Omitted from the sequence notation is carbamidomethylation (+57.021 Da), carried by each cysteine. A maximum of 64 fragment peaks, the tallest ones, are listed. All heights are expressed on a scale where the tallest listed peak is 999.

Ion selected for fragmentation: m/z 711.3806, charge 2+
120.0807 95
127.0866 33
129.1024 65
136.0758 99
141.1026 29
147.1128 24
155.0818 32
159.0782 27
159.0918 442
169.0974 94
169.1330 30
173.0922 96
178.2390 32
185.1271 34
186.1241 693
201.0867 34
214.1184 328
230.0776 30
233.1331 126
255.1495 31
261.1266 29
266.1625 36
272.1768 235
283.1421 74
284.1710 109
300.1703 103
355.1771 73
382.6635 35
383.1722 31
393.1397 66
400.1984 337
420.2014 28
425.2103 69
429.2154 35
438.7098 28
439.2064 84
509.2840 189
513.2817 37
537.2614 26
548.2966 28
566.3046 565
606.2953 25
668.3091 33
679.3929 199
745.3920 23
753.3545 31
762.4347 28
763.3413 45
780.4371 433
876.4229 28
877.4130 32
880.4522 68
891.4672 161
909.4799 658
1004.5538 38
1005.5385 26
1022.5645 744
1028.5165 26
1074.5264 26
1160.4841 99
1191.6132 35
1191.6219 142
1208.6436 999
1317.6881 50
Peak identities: y1 at 147.1128 | y2 at 284.1710 | y4 at 509.2840 | y5 at 566.3046 | y6 at 679.3929 | y7 at 780.4371 | y8 at 909.4799 | y9 at 1022.5645 | y10 at 1208.6436 | b2 at 214.1184 | b3 at 400.1984 | b4 at 513.2817 | y1-H2O at 129.1024 | y2-H2O at 266.1625 | y8-H2O at 891.4672 | y9-H2O at 1004.5538 | y9-NH3 at 1005.5385 | y10-NH3 at 1191.6132 | b3-NH3 at 383.1722 | a2 at 186.1241 | internal GP-CO at 127.0866 | internal GP at 155.0818 | internal WL-CO at 272.1768 | internal GPQ at 283.1421 | internal WL at 300.1703 | internal GPQH at 420.2014 | internal WLE at 429.2154 | immonium W at 159.0918
Proposed peptide: NVWLETLGPQHK
Probability correct: 0.99
PTMs: none
Monoisotopic mass: 1420.7463 Da
Share of listed intensity explained: 78%
Bonds covered: 9 of 11
Protein: Large ribosomal subunit protein mL38 (LOC113497271, A0A7E5VW88)
Species: Trichoplusia ni
Observed mass: 1420.747 Da
Order taken from the database: N1-V2, P9-Q10

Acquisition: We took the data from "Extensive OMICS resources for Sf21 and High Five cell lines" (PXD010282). The study covers Spodoptera frugiperda and Trichoplusia ni. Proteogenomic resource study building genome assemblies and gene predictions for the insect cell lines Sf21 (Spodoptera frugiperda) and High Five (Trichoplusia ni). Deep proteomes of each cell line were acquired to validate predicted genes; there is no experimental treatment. Sample details: strain: High Five; material: cells; extract: tryptic peptides, high pH reversed-phase prefractionated; method: MaxQuant Andromeda peak list, HCD FTMS. The peptides come from proteins digested with trypsin. Note that fragments of known charge are reported as if singly charged.